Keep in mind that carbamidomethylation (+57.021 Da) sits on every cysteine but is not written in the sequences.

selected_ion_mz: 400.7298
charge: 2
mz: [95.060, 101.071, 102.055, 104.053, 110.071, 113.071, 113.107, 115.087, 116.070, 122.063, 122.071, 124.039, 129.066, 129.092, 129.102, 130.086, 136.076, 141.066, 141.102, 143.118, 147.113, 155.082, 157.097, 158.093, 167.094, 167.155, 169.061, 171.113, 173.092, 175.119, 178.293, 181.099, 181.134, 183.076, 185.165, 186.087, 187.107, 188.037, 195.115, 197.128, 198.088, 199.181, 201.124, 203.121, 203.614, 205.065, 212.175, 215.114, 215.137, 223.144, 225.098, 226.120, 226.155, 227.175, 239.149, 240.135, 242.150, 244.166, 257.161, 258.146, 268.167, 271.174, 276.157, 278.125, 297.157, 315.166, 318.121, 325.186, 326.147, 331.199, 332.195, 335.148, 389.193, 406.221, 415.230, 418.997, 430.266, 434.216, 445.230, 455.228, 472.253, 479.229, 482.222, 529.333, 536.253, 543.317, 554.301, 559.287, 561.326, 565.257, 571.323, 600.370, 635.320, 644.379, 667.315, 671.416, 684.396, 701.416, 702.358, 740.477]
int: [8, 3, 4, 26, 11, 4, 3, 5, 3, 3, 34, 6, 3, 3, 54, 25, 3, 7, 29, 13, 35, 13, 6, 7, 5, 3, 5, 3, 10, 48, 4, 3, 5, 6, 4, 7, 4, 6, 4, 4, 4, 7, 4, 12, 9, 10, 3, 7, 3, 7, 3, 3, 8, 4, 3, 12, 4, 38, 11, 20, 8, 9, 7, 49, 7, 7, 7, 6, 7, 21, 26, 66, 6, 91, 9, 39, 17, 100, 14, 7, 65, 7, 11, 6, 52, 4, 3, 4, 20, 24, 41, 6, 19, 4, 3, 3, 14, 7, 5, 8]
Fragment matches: 147.113 -> y1, 244.166 -> y2, 331.199 -> y3, 430.266 -> y4, 529.333 -> y5, 600.370 -> y6, 671.416 -> y7, 129.102 -> y1-18, 130.086 -> y1-17, 226.155 -> y2-18, 183.076 -> b2-18, 102.055 -> a1, 173.092 -> a2
Ranked matches:
1) EAAVVSPK - probable
Modified residues: none | Molecular formula: C35H61N9O12 | Theoretical neutral mass: 799.4440 Da | Precursor mass error: +1.3 ppm | Backbone bonds with an ion: 7 of 7 | From protein: Proline-rich protein 11 (Prr11, Q8BHE0) | Location: 23-30 | Observed mass: 799.445 Da

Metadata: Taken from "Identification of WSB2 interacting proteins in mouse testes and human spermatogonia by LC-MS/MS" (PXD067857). Organisms in this study: Homo sapiens and Mus musculus. Conditions of this sample: material: testis lysate; treatment: anti-WSB2 pull-down. Cleaved with trypsin. The instrument used was Orbitrap Fusion Lumos. Fragment peaks have been charge-reduced to 1+ wherever their charge could be determined.